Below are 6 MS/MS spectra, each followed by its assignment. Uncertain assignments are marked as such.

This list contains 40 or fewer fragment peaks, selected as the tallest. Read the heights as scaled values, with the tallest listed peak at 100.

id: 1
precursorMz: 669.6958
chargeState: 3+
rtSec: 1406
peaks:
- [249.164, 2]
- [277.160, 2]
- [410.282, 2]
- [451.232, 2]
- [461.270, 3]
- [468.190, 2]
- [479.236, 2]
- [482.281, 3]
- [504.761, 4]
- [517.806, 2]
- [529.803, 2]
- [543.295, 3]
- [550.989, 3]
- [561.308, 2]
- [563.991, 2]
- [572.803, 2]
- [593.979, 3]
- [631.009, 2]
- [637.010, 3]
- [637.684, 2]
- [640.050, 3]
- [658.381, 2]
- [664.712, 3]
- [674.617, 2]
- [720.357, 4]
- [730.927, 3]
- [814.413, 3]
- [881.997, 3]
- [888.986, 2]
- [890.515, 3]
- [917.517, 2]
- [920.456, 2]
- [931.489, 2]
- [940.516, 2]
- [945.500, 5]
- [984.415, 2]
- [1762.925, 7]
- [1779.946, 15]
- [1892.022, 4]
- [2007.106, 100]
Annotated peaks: y8 945.50, y9²⁺ 529.80, y15 1779.95, y15³⁺ 593.98, y15-NH3 1762.93, b8-H2O 931.49
Peptide candidates:
1) VKEGDH[Carbamidomethyl]IIIGQC[Carbamidomethyl]RPLSK - 15%
2) [Carbamidomethyl]-VKEGDHIIIGQC[Carbamidomethyl]RPLSK - 5%
3) VK[Carbamidomethyl]EGDHIIIGQC[Carbamidomethyl]RPLSK - 5%
4) VKE[Carbamidomethyl]GDHIIIGQC[Carbamidomethyl]RPLSK - 5%
Neutral mass: 2006.066 Da

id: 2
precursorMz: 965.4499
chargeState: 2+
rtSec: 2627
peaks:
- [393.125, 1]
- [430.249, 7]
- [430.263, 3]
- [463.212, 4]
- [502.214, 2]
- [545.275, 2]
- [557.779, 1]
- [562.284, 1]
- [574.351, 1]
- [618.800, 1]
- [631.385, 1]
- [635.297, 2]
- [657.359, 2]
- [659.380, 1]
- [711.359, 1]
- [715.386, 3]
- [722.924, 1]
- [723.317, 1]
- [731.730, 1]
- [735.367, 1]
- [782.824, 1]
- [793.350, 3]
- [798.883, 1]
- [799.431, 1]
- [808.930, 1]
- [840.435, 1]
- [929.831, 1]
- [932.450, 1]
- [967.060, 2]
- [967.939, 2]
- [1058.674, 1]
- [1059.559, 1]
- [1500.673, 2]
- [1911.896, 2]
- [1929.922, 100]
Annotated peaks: y4 430.25, y5 545.28, y7 715.39, y11²⁺ 635.30, y14²⁺ 798.88, b3 463.21, b4 562.28, b12 1500.67, precursor 1929.92
Peptide candidates:
1) FWEVVC[Carbamidomethyl]AEH[Carbamidomethyl]GIDPTGR - 30%
2) FWEVVC[Carbamidomethyl]AE[Carbamidomethyl]HGIDPTGR - 10%
Neutral mass: 1928.885 Da

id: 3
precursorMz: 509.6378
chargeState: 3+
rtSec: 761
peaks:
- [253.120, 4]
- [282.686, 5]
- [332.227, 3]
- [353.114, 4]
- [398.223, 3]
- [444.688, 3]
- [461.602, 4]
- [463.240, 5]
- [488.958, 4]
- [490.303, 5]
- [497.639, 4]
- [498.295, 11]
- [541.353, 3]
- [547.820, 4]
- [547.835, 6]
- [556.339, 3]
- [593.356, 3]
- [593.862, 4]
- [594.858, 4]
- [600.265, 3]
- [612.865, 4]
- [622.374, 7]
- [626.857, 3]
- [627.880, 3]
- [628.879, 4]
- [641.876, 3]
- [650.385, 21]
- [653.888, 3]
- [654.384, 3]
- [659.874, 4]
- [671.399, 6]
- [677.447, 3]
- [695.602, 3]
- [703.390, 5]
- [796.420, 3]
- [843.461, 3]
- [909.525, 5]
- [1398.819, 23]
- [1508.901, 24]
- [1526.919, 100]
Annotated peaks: y2 332.23, y4 490.30, y10²⁺ 593.36, y11²⁺ 650.39, y12 1398.82, b5 556.34, b10²⁺ 547.82, y11-NH3²⁺ 641.88, precursor 1526.92, y10²⁺ 13C 593.86
Peptide candidates:
1) KVNTLIRPDGTK[Carbamidomethyl]K - 65%
Neutral mass: 1525.892 Da

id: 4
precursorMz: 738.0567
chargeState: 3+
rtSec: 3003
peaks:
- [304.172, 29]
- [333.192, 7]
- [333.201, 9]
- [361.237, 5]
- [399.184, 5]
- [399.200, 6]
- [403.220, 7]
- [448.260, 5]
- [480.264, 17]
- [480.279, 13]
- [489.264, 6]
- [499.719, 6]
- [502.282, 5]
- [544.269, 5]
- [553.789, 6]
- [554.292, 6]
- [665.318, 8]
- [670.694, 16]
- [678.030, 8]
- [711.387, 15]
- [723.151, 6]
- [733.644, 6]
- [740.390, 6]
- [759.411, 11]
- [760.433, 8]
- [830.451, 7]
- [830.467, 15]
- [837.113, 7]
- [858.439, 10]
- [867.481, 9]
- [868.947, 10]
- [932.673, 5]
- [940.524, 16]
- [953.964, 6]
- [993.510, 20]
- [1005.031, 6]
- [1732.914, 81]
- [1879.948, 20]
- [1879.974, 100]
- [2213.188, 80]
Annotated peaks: y4 502.28, y6 759.41, y7 830.45, y8 993.51, y12²⁺ 711.39, y15 1732.91, y16 1879.95, b2 333.19, b3 480.26, b8²⁺ 489.26, b9²⁺ 553.79, y15-NH3²⁺ 858.44, b16-NH3²⁺ 953.96, b9²⁺ 13C 554.29
Peptide candidates:
1) [Carbamidomethyl]-FKFPVDSVELYAEKVNNR - 30%
2) FK[Carbamidomethyl]FPVDSVELYAEKVNNR - 10%
Neutral mass: 2211.148 Da

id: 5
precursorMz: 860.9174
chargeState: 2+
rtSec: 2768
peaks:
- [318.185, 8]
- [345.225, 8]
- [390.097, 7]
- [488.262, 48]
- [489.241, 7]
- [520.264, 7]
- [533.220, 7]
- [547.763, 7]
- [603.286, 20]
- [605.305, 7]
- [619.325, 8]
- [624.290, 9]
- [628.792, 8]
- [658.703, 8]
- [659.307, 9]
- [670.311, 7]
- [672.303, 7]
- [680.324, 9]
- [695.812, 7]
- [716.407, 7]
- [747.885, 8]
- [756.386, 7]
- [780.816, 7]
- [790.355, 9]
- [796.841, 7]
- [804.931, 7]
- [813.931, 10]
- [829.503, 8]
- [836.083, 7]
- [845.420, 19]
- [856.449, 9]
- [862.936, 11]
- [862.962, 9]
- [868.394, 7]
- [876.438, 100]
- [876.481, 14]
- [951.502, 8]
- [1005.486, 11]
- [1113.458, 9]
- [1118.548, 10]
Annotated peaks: y8 876.44, y9 1005.49, b4 488.26, b5 603.29, b7 845.42
Peptide candidates:
1) [Carbamidomethyl]-AVLM[Oxidation]DLEPGTMDSLR - 20%
2) [Carbamidomethyl]-AVLM[Oxidation]DLEPGTMDSIR - 20%
Neutral mass: 1719.820 Da

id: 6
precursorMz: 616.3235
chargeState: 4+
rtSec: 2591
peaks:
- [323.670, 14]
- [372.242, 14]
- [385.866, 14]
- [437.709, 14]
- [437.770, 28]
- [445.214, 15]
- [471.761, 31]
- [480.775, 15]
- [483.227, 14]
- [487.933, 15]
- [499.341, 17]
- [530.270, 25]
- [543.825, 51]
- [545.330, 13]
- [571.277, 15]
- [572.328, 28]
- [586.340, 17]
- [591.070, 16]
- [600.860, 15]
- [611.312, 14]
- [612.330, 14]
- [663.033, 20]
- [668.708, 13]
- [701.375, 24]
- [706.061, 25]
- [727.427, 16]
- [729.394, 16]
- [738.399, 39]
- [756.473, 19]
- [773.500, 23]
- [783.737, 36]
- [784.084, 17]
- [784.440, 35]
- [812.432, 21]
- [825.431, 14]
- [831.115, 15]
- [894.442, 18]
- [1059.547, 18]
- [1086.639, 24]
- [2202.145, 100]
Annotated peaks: none
Peptide candidates: unidentified
Neutral mass: 2461.265 Da

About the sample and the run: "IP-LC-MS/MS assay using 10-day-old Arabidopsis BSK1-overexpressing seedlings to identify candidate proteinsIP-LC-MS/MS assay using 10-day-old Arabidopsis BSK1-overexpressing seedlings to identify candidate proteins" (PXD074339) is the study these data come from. Organism(s): Arabidopsis thaliana. Experimental condition: material: seedlings; time: 10 days; extract: anti-GFP immunoprecipitation. Digestion: trypsin. The spectra come from timsTOF Pro, and fragmentation was by CID.